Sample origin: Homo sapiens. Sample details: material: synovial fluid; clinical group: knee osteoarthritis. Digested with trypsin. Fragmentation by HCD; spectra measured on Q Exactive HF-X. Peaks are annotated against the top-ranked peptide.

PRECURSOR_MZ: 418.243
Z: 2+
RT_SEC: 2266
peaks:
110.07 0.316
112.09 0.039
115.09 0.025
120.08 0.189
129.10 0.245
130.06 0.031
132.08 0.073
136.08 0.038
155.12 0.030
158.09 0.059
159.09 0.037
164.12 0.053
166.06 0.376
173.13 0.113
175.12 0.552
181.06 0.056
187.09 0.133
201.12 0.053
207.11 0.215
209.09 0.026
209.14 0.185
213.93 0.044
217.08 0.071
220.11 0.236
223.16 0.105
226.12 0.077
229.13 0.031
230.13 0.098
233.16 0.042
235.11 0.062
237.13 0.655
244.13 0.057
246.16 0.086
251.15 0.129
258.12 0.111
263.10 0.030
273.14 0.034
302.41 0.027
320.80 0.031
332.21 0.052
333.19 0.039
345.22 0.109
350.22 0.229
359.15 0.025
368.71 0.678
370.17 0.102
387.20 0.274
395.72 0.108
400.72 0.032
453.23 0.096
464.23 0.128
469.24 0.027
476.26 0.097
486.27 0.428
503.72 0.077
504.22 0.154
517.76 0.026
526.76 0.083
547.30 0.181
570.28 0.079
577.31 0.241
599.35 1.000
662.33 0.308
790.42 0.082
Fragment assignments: {"imm. H": 110.07, "imm. R-NH3": 112.09, "y1-NH3": 158.09, "y1": 175.12, "a2": 209.14, "internal-HL-CO": 223.16, "b2": 237.13, "internal-HL": 251.15, "b3-H2O": 332.21, "b3": 350.22, "y6++": 368.71, "y3-NH3": 370.17, "y3": 387.20, "y4-NH3": 469.24, "y4": 486.27, "y5": 599.35}
Rank 1: VHLVPDR
Posterior probability: 99%
Modified residues: none
Calculated mass: 834.4712 Da
Matched intensity: 51%
Bonds covered: 5 of 6
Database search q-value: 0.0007
Protein: Complement factor H (CFH, P08603)
Location: 576-582
Specificity: one end was not made by the enzyme